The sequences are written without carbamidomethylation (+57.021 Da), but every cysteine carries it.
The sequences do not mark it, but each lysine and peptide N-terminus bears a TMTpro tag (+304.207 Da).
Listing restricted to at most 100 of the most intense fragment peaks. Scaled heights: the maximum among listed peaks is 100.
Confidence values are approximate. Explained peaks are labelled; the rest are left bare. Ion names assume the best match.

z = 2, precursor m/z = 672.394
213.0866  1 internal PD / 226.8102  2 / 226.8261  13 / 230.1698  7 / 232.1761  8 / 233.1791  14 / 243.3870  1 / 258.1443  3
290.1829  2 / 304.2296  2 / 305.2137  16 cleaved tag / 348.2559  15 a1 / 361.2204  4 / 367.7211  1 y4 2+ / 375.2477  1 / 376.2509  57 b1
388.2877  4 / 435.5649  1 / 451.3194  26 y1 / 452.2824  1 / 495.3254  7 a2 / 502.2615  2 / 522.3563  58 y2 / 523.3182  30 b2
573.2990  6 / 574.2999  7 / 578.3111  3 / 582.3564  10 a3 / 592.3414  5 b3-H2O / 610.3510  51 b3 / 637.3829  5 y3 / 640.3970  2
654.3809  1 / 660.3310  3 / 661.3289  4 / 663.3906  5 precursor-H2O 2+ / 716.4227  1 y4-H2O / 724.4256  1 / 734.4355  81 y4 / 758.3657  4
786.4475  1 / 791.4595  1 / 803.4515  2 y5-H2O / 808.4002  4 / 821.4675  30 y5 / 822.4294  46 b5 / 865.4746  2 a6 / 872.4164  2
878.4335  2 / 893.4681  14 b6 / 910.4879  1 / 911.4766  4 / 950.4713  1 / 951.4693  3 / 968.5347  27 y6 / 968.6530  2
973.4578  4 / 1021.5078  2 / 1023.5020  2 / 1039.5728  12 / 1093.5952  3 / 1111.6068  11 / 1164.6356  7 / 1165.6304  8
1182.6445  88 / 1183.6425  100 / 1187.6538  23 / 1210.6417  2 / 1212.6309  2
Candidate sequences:
- AFSPDAK	0.99
Modifications: only the fixed ones | Explained intensity: 56%

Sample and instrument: Digestion was done with trypsin. These spectra were measured on Orbitrap Fusion Lumos.